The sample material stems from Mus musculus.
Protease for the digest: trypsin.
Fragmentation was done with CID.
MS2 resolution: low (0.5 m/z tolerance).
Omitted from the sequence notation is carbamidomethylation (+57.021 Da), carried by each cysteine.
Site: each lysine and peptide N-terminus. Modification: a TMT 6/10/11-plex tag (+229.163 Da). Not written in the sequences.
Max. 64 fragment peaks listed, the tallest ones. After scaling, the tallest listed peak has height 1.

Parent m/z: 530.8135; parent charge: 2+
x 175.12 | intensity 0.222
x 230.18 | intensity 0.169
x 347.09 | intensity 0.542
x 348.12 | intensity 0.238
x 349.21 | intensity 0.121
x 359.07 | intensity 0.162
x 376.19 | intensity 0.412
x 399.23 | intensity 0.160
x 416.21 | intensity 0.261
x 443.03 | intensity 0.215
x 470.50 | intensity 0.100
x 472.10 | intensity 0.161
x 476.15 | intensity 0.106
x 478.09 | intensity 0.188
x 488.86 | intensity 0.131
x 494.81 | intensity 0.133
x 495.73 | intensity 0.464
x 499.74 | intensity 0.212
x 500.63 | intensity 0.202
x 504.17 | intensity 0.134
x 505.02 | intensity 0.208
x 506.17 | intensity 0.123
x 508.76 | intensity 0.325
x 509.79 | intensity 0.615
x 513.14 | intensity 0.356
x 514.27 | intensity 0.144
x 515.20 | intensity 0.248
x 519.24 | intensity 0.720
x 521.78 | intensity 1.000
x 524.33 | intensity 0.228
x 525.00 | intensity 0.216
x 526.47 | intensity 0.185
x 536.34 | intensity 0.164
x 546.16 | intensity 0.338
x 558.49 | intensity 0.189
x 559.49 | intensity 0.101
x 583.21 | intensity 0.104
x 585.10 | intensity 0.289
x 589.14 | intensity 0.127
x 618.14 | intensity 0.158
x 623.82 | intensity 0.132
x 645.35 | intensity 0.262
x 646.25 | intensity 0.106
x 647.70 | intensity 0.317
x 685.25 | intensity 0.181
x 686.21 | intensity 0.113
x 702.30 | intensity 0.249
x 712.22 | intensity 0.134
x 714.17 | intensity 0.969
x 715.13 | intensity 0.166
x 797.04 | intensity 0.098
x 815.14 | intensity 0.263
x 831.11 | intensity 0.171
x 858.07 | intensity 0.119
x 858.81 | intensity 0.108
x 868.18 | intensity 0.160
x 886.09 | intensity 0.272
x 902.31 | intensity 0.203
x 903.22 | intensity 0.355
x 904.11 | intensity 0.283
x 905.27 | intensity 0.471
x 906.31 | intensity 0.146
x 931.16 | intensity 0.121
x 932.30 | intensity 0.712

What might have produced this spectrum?
ELLETAR, probability 0.95

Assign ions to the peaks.
521.78 = parent-H2O++; 714.17 = b4; 347.09 = y3; 585.10 = b3; 886.09 = b6; 815.14 = b5; 702.30 = y6; 715.13 = b4 M+1; 359.07 = b1; 472.10 = b2; 868.18 = b6-H2O; 589.14 = y5; 476.15 = y4

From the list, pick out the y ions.
y3, y4, y5 and y6.

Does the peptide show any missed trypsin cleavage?
Missed sites: 0.

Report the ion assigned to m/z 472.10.
The ion observed at m/z 472.10 is b2. It represents the first 2 residues (EL), charge 1+.

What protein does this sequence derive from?
Maestro heat-like repeat-containing protein family member 1 (Mroh1, E0CZ22), residues 670 to 676 (not unique: other genes encoding it, 1).